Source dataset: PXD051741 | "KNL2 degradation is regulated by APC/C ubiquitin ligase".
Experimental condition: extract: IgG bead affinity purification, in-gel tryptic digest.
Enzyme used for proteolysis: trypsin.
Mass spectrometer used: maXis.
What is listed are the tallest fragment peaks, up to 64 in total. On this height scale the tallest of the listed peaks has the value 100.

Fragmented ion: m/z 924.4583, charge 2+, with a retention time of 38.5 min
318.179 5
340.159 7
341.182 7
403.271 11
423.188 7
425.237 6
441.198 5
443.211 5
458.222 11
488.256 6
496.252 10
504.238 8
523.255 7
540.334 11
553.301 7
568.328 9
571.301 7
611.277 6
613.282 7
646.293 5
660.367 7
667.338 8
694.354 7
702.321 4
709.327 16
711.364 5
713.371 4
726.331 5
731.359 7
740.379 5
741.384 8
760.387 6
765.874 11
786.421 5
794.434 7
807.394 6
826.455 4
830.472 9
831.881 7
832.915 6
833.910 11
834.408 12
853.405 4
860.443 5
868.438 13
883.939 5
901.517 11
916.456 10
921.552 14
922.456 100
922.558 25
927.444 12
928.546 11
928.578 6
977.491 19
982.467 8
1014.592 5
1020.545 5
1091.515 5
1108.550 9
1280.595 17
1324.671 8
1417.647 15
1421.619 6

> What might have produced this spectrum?
FAVIHGDQPRPDVSFY
Probability: 99%

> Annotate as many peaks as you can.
[(318.179, "b3"), (540.334, "a5"), (568.328, "b5"), (667.338, "b12++"), (709.327, "y12++"), (740.379, "b7"), (760.387, "b14++"), (765.874, "y13++"), (833.910, "b15++"), (834.408, "b15++ iso1"), (868.438, "b8"), (1091.515, "y9-NH3"), (1108.550, "y9"), (1280.595, "y11"), (1417.647, "y12")]

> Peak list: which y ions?
y9, y11, y12 and y13.

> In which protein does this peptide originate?
Eukaryotic translation initiation factor 3 subunit B (TIF3B1, Q9C5Z1), residues 475 to 490; the same sequence is also encoded elsewhere (other genes: 3).

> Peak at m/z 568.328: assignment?
For m/z 568.328, the assignment is b5: the first 5 residues (FAVIH), charge 1+.

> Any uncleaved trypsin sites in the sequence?
The peptide contains none.